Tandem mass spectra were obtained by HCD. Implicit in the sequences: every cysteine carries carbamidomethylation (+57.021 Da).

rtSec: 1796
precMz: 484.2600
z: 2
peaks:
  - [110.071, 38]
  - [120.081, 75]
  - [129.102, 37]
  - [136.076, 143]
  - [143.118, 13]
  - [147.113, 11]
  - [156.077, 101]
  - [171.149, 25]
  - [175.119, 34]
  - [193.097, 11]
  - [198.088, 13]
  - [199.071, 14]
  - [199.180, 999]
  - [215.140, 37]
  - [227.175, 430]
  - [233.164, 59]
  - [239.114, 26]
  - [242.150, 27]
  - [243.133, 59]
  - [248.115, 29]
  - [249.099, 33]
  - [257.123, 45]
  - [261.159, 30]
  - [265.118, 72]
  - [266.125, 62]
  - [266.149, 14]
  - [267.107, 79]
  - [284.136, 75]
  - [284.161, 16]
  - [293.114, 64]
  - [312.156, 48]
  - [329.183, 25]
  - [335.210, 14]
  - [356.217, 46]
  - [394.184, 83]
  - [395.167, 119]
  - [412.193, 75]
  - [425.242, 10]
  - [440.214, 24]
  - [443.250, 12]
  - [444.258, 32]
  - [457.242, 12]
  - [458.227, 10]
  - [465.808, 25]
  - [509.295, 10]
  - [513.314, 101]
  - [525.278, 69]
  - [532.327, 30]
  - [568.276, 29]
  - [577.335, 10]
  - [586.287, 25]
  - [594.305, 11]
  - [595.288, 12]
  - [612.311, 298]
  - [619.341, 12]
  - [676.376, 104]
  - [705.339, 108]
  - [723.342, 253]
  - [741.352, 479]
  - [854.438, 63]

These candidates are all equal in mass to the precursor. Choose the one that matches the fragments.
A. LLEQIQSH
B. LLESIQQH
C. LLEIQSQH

B

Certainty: 90%
Matched peaks: 110.07 = Imm-H; 156.08 = y1; 199.18 = a2; 215.14 = int(LE-CO); 227.18 = b2; 242.15 = int(IQ); 243.13 = int(LE); 257.12 = int(QQ); 266.13 = y2-H2O; 267.11 = y2-NH3; 284.14 = y2; 329.18 = int(SIQ); 356.22 = b3; 394.18 = y3-H2O; 395.17 = y3-NH3; 412.19 = y3; 425.24 = b4-H2O; 443.25 = b4; 457.24 = int(SIQQ); 458.23 = int(ESIQ); 525.28 = y4; 594.31 = y5-H2O; 595.29 = y5-NH3; 612.31 = y5; 723.34 = y6-H2O; 741.35 = y6; 854.44 = y7